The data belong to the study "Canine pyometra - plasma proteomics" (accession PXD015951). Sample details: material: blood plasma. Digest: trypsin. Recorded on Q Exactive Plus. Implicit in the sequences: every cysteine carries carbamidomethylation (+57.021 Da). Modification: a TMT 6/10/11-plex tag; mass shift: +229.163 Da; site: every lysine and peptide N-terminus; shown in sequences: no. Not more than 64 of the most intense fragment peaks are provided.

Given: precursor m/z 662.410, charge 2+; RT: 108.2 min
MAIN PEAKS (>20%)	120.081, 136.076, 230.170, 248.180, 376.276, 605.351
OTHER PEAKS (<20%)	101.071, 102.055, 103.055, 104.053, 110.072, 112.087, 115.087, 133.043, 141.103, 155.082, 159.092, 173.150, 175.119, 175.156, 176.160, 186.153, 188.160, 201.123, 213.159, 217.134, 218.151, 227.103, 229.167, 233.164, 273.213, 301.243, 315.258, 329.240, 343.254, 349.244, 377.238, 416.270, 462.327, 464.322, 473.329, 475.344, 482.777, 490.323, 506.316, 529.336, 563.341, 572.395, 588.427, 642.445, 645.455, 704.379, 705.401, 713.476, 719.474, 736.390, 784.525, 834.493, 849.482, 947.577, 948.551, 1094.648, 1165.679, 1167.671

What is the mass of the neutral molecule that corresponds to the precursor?
1322.805 Da, from (m/z − 1.00728) × 2.

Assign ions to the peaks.
y1 (376.276) | y2 (475.344) | y3 (588.427) | y4 (719.474) | y5 (834.493) | y6 (947.577) | b1 (377.238) | b2 (490.323) | b3 (605.351) | b4 (736.390) | b5 (849.482) | b6 (948.551) | a1 (349.244) | a2 (462.327) | immonium M (104.053) | immonium F (120.081) | tag ion (230.170)

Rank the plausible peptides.
FLDMLVK - confident

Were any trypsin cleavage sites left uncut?
No.

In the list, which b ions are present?
b1, b2, b3, b4, b5 and b6.

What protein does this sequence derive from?
Apolipoprotein B (APOB, A0A8I3S4D1), residues 2414 to 2420.